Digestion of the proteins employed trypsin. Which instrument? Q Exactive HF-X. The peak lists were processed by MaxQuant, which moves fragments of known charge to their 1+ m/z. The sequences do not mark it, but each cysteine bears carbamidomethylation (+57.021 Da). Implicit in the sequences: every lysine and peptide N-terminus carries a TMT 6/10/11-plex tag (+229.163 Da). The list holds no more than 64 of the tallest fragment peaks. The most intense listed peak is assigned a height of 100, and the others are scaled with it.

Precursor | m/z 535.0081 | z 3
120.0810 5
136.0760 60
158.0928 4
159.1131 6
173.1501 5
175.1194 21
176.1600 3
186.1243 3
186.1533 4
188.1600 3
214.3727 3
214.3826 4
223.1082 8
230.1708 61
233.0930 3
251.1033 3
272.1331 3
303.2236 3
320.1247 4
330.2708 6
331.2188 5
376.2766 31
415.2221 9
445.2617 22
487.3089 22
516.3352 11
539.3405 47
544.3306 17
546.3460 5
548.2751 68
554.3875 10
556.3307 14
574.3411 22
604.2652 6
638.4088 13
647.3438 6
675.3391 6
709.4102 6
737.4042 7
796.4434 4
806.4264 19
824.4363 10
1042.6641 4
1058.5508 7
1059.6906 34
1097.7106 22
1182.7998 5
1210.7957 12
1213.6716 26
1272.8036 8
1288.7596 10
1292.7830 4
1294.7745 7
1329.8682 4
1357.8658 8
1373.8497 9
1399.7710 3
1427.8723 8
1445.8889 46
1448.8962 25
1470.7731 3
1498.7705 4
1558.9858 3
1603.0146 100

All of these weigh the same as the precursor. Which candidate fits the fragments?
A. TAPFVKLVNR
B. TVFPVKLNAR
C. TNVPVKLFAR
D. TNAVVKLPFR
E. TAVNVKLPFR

TNVPVKLFAR, candidate C.

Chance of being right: 99%
Peak annotations: imm F at 120.08, y(1)-NH3+ at 158.09, y(1)+ at 175.12, whole tag at 230.17, a(1)+ at 303.22, b(1)+ at 331.22, b(2)+ at 445.26, a(3)+ at 516.34, b(3)+ at 544.33, y(7)-NH3+ at 1042.66, y(7)+ at 1059.69, b(6)+ at 1097.71, a(7)+ at 1182.80, b(7)+ at 1210.80, y(9)+ at 1272.80, a(8)+ at 1329.87, b(8)+ at 1357.87, prec+ at 1603.01